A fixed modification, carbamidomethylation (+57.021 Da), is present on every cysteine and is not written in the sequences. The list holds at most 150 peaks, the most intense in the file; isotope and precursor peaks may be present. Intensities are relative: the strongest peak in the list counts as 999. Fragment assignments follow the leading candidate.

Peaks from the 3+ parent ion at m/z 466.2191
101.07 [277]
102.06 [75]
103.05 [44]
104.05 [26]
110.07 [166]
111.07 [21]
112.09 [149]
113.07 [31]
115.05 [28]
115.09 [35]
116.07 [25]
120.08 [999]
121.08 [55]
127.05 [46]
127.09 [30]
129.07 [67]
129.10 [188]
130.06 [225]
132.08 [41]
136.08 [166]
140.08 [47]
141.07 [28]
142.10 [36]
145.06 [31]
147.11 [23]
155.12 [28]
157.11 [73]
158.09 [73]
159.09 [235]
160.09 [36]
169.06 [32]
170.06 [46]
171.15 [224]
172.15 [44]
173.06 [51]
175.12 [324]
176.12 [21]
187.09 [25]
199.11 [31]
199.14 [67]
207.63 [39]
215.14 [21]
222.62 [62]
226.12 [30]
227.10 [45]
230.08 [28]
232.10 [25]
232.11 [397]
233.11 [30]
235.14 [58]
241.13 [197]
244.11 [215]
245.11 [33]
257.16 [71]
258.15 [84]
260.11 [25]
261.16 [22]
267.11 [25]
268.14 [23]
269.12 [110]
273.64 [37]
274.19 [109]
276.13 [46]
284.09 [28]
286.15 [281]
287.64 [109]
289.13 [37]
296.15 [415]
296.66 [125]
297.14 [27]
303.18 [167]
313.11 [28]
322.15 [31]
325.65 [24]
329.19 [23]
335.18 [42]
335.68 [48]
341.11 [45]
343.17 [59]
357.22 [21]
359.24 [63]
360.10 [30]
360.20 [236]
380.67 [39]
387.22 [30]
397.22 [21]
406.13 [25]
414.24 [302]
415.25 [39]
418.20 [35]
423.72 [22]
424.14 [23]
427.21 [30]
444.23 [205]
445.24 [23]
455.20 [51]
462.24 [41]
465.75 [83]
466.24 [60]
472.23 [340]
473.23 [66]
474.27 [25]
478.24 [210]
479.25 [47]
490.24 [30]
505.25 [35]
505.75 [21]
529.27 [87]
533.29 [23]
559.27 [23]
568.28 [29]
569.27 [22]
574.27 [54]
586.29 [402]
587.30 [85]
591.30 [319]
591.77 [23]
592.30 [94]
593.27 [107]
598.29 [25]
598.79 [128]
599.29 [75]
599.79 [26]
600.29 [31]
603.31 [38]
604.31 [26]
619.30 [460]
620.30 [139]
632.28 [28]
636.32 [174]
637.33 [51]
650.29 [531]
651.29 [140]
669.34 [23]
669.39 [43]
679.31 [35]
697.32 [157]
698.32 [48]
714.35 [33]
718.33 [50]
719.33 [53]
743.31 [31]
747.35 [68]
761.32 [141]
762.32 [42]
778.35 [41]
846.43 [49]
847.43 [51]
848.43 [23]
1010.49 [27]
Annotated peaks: 175.12 y1 +R, 274.19 y2 +V, 478.24 y4 +GM(ox), 593.27 y5 +D, 297.14 y5++, 650.29 y6 +G, 325.65 y6++, 778.35 y7 +Q, 286.15 b2 +RE, 472.23 b3 +W, 619.30 b4 +F, 747.35 b5 +Q, 157.11 y1-H2O, 158.09 y1-NH3, 257.16 y2-NH3, 357.22 y3-CH4SO, 414.24 y4-CH4SO, 529.27 y5-CH4SO, 586.29 y6-CH4SO, 632.28 y6-H2O, 714.35 y7-CH4SO, 761.32 y7-NH3, 380.67 y7-H2O++, 268.14 b2-H2O, 269.12 b2-NH3, 455.20 b3-NH3, 258.15 a2, 444.23 a3, 591.30 a4, 230.08 int(GDG), 101.07 imm Q, 102.06 imm E, 104.05 imm M, 112.09 imm R-NH3, 120.08 imm F, 159.09 imm W, 121.08 imm F isotope, 160.09 imm W isotope, 176.12 y1 isotope, 415.25 y4-CH4SO isotope, 445.24 a3 isotope, 473.23 b3 isotope, 479.25 y4 isotope, 587.30 y6-CH4SO isotope, 592.30 a4 isotope, 620.30 b4 isotope, 651.29 y6 isotope, 762.32 y7-NH3 isotope
Sequences that fit:
1) REWFQGDGM(ox)VR (confidence 0.99)
Mods: oxidation on M9 | Precursor error: +0.1 ppm | Explained intensity: 53% | Bonds covered: 8 of 10 | Order not shown by the fragments: R1-E2, G8-M9
Probably mixed in: VVWYKDEDAIR/3 at m/z 465.24, with 199.14 b2, 359.24 y3, 474.27 y4, 603.31 y5, 718.33 y6, 846.43 y7

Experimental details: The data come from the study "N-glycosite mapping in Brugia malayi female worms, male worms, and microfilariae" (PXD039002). Biological source: Brugia malayi. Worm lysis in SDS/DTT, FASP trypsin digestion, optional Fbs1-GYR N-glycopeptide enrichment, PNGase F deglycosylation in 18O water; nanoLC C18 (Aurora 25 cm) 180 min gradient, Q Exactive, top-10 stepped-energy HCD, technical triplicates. Experimental condition: material: whole worms; time: adult male; treatment: PNGase F deglycosylation in 18O water; extract: total tryptic peptides (no enrichment). The digesting enzyme was trypsin. Instrument for these spectra: Q Exactive.